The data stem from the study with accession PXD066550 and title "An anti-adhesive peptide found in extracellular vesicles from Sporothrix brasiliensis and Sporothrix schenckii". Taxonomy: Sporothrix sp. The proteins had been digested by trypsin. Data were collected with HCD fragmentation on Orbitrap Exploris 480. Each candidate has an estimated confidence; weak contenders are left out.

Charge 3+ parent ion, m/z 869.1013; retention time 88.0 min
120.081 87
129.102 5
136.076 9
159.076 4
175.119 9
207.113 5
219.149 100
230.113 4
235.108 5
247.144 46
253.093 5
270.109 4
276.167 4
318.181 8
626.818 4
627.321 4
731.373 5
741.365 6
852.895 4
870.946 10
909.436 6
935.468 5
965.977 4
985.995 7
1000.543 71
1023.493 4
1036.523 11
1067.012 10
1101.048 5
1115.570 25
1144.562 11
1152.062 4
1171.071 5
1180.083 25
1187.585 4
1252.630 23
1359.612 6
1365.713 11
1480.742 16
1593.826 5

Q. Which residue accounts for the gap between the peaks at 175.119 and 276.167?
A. Taking the difference yields 101.048, in agreement with threonine (T), residue mass 101.048.

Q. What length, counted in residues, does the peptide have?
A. 23 residues in total.

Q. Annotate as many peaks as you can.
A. 120.081: immonium F; 159.076: internal AS; 175.119: y1+; 219.149: a2+; 247.144: b2+; 253.093: internal HD; 276.167: y2+; 318.181: b3+; 626.818: y11++; 627.321: y11++ M+1; 870.946: y15++; 935.468: y16++; 985.995: y17++; 1000.543: y9+; 1036.523: y18++; 1101.048: y19++; 1115.570: y10+; 1144.562: y20++; 1171.071: y21-H2O++; 1180.083: y21++; 1252.630: y11+; 1365.713: y12+; 1480.742: y13+; 1593.826: y14+

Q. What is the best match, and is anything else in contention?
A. FVASETTEFIDLHDPATNELVTR
Assignment confidence: secure, 99%

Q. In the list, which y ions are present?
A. y1, y2, y9, y10, y11, y12, y13, y14, y15, y16, y17, y18, y19, y20 and y21.

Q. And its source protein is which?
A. methylmalonate-semialdehyde dehydrogenase (CoA acylating) (ALD6, A0ABP0DMU1, Sporothrix epigloea), residues 58 to 80.

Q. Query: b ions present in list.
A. b2 and b3.

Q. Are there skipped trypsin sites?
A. There are none.